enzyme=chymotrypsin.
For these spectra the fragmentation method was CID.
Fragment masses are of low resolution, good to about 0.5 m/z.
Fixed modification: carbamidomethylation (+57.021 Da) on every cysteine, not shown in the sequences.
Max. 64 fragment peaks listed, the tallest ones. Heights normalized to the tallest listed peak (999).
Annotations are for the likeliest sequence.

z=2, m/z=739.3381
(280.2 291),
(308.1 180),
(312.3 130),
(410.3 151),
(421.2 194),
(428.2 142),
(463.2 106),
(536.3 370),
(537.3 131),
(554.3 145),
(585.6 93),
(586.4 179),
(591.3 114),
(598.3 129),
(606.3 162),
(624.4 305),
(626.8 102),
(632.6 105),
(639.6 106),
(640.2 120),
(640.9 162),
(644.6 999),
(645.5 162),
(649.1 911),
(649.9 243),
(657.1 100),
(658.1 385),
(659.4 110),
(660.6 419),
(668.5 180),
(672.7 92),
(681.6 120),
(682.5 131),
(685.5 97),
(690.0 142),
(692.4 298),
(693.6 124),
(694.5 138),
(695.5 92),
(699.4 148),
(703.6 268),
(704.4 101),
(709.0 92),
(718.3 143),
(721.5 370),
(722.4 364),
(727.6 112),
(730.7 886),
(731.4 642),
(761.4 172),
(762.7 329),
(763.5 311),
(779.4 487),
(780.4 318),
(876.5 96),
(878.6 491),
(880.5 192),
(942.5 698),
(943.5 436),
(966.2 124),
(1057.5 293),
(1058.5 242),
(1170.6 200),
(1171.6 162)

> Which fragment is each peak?
a2 = 280.2, b2 = 308.1, b3 = 421.2, b4 = 536.3, b4 iso1 = 537.3, y4 = 554.3, b10++ = 649.1, y10++ = 659.4, y5 = 682.5, b5 = 699.4, prec-H2O++ = 730.7, y6-H2O = 761.4, y6 = 779.4, y6 iso1 = 780.4, y7 = 942.5, y7 iso1 = 943.5, y8 = 1057.5, y8 iso1 = 1058.5, y9 = 1170.6, y9 iso1 = 1171.6

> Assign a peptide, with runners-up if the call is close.
CFIDYPKKEDY [0.99]

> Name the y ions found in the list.
y4, y5, y6, y7, y8, y9 and y10.